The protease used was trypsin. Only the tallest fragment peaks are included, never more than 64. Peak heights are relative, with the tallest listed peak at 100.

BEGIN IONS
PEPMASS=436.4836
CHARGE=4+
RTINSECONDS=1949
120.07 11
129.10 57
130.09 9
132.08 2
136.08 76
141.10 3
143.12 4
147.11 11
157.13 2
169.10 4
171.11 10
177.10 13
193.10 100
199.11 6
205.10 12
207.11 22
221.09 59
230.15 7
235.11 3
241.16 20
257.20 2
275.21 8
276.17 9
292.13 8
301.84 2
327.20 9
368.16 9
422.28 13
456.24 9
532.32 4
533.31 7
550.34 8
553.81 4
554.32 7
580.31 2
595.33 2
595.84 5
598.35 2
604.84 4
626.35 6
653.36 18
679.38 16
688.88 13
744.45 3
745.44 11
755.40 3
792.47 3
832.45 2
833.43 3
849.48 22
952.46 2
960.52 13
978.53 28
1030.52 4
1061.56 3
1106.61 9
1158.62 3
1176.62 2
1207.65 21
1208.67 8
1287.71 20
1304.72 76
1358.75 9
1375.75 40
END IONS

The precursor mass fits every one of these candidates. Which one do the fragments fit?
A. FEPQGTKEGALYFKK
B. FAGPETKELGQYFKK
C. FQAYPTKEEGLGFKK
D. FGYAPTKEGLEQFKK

Answer: D
Ion types: b and y; matched: 4 for A, 4 for B, 3 for C and 15 for D.

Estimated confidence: 0.99
Annotation: 147.11: y1 | 275.21: y2 | 422.28: y3 | 550.34: y4 | 679.38: y5 | 792.47: y6 | 849.48: y7 | 978.53: y8 | 1106.61: y9 | 553.81: y9^2 | 1207.65: y10 | 1304.72: y11 | 1375.75: y12 | 205.10: b2 | 368.16: b3 | 129.10: y1-18 | 130.09: y1-17 | 257.20: y2-18 | 532.32: y4-18 | 533.31: y4-17 | 832.45: y7-17 | 960.52: y8-18 | 595.33: y10-18^2 | 1287.71: y11-17 | 1358.75: y12-17 | 177.10: a2 | 141.10: int(AP-28) | 143.12: int(GL-28) | 169.10: int(AP) | 171.11: int(GL) | 193.10: int(GY-28) | 199.11: int(PT) | 207.11: int(YA-28) | 221.09: int(GY) | 230.15: int(TK) | 235.11: int(YA) | 276.17: int(FK) | 292.13: int(GYA) | 327.20: int(PTK) | 456.24: int(PTKE) | 626.35: int(PTKEGL) | 136.08: immonium Y